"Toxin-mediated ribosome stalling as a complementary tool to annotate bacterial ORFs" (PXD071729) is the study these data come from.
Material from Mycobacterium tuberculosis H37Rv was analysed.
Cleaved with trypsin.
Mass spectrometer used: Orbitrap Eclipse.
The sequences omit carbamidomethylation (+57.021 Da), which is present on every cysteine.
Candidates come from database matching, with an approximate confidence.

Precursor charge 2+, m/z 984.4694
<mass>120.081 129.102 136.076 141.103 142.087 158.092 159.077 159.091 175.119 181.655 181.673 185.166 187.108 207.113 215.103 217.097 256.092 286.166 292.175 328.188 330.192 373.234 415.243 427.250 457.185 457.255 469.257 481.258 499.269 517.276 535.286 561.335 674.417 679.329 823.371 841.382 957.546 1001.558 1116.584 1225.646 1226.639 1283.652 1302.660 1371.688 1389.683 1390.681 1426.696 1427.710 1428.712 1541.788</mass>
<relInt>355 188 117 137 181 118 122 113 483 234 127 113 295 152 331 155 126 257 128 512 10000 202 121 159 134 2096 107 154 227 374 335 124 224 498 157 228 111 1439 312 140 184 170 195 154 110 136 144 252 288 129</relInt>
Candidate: FSADGTSWDPTELTATLR (good)
Molecular formula: C86H130N22O31 | Theoretical neutral mass: 1966.9272 Da | Bond coverage: 7 of 17 | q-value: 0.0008 | From protein: Hydroxyacyl-CoA dehydrogenase ChsB1 (chsB1, O53547) | Species: Mycobacterium tuberculosis
Peak annotations:
  1001.558 y9
  175.119 y1
  120.081 imm(F)
  1116.584 y10
  674.417 y6
  1302.660 y11
  217.097 b2-H2O
  1371.688 y12-H2O
  207.113 a2
  1390.681 y12 iso1
  561.335 y5
  158.092 y1-NH3
  159.091 imm(W)
  1389.683 y12